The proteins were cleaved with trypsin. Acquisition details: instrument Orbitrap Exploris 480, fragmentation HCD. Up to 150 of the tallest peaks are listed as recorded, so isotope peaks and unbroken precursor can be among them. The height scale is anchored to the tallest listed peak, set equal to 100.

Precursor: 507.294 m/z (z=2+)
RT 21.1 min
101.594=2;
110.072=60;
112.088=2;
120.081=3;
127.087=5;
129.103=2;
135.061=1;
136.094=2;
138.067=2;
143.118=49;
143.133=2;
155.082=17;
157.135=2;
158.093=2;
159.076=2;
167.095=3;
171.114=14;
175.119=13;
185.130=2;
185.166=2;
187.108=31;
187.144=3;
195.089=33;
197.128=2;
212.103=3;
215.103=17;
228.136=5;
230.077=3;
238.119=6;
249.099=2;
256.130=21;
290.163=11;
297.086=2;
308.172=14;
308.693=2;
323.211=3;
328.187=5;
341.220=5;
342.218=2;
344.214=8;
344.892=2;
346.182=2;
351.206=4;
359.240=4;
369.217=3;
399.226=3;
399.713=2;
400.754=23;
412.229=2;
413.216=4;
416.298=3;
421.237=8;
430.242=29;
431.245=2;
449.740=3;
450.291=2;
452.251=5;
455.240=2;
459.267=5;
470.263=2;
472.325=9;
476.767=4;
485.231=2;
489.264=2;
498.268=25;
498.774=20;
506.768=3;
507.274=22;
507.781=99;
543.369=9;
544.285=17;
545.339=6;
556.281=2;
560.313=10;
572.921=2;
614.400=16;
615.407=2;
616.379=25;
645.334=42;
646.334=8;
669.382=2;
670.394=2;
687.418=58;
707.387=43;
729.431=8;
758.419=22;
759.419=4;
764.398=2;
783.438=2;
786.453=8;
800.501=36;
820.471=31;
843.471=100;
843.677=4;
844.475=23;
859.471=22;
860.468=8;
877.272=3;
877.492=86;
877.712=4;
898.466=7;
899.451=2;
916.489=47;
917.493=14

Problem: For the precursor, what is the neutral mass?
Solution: 1012.573 Da, obtained as 2 × (m/z − 1.00728).

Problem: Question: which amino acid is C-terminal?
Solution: Arginine, symbol R.

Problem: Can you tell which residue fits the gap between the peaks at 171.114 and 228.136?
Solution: The two peaks differ by 57.022; this matches glycine (G), residue mass 57.021.

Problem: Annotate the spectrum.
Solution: 175.119 y1 +R; 359.240 y3 +AL; 472.325 y4 +L; 543.369 y5 +A; 614.400 y6 +A; 729.431 y7 +D; 786.453 y8 +G; 843.471 y9 +G; 171.114 b2 +AV; 228.136 b3 +G; 158.093 y1-NH3; 342.218 y3-NH3; 143.118 a2; 230.077 internal GGD; 112.088 immonium R-NH3; 615.407 y6 isotope; 844.475 y9 isotope

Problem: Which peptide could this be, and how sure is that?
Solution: AVGGDAALALR (0.99)
Probably mixed in: HGIFTLNGR, charge 2, m/z 507.78; its peaks: 195.089 b2; 308.172 b3; 346.182 y3; 455.240 b4; 459.267 y4; 560.313 y5; 707.387 y6; 820.471 y7; 877.492 y8